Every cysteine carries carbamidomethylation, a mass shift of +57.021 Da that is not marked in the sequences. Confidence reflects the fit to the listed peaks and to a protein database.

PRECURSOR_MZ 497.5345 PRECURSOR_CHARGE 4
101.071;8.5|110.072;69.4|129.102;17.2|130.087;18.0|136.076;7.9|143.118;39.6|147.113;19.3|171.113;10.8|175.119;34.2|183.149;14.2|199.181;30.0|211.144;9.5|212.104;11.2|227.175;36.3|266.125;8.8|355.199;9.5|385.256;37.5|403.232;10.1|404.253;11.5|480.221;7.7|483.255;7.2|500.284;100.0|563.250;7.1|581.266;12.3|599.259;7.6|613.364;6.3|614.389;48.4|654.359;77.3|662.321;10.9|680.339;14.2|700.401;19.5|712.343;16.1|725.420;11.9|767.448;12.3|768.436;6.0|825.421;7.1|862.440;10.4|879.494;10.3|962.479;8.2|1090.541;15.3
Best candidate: LGLPNSHYLIHQPLSGIK (prob. 90%)
Theoretical neutral mass: 1986.1051 Da
Error: +1.9 ppm
Matched intensity: 37%
Cleavages seen: 5 of 17
Measured neutral mass: 1986.109 Da
Residues whose order the peaks leave open: L1-G2, L3-I10, H11-Q12, P13-L14, S15-I17
Assignments:
101.071,immonium Q
110.072,immonium H
129.102,y1-H2O
130.087,y1-NH3
136.076,immonium Y
143.118,a2
147.113,y1
171.113,b2
355.199,internal PLSG
404.253,y4
599.259,internal PNSHY
614.389,y6
712.343,internal PNSHYL
725.420,y7-NH3
879.494,y8
Further peaks fit a co-eluting peptide: NLHDTVLSLPLDR (3+), giving y1 175.119, y3 403.232, b4 480.221, y4 500.284, b5 581.266, y5 613.364, b6 680.339, y6 700.401

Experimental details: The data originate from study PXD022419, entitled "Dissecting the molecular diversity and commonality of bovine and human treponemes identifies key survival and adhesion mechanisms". Sample conditions: organism: Treponema pedis; material: cell pellet. Protein cleavage by trypsin. These spectra were measured on Q Exactive.